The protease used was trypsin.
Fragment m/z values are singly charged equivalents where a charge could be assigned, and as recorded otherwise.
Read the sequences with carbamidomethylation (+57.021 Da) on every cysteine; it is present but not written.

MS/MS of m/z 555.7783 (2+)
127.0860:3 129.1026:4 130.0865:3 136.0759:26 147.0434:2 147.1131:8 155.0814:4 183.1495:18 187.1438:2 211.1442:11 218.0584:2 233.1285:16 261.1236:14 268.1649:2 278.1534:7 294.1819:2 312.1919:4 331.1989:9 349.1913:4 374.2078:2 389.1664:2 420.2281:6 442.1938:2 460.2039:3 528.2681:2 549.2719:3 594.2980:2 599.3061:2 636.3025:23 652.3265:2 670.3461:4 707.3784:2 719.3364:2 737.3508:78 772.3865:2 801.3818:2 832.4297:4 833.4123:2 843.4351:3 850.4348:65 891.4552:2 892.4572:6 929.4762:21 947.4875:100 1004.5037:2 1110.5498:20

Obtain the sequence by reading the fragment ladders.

Given a precursor m/z of 555.7783 and a charge of 2+, the neutral mass equals 1109.542 Da.

y ladder as read from the C-terminus, with water plus a proton (19.018) as the base:
y1 147.1131: +128.0953 = K
y2 278.1534: +131.0403 = M
y3 349.1913: +71.0379 = A
y4 420.2281: +71.0368 = A
y5 549.2719: +129.0438 = E
y6 636.3025: +87.0306 = S
y7 737.3508: +101.0483 = T
y8 850.4348: +113.0840 = L/I
y9 947.4875: +97.0527 = P
Delta mass, final y ion to intact peptide (MH+): 163.06 = Y

b series (read from the N-terminus; start 1.007, a proton):
b2 261.1236: +260.1163 = tentatively L/I + M(+15.99), or P + Y, order unknown
b3 374.2078: +113.0842 = L/I
b? 833.4123: +459.2045 = a stretch that the mass alone does not identify
The whole peptide (MH+ - H2O) lies 259.13 above the last b ion, matching tentatively K + M, order unknown

Record: peptide YPLTSEAAMK, matched; mass 1109.543 Da, calculated. The ladders do not distinguish L from I.

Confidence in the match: 99%
Peak annotations:
| m/z | ion |
|---|---|
| 947.49 | y9 |
| 737.35 | y7 |
| 850.43 | y8 |
| 136.08 | Imm-Y |
| 636.30 | y6 |
| 929.48 | y9-H2O |
| 1110.55 | prec |
| 183.15 | internal PL-CO |
| 233.13 | a2 |
| 261.12 | b2 |
| 211.14 | internal PL |
| 147.11 | y1 |
| 278.15 | y2 |
| 420.23 | y4 |
| 129.10 | y1-H2O |
| 349.19 | y3 |
| 312.19 | internal PLT |
| 832.43 | y8-H2O |
| 549.27 | y5 |
| 130.09 | y1-NH3 |
| 833.41 | b8 |
| 599.31 | internal PLTSEA |
| 374.21 | b3 |
| 294.18 | internal PLT-H2O |
| 528.27 | internal PLTSE |
| 389.17 | internal TSEA |
| 719.34 | y7-H2O |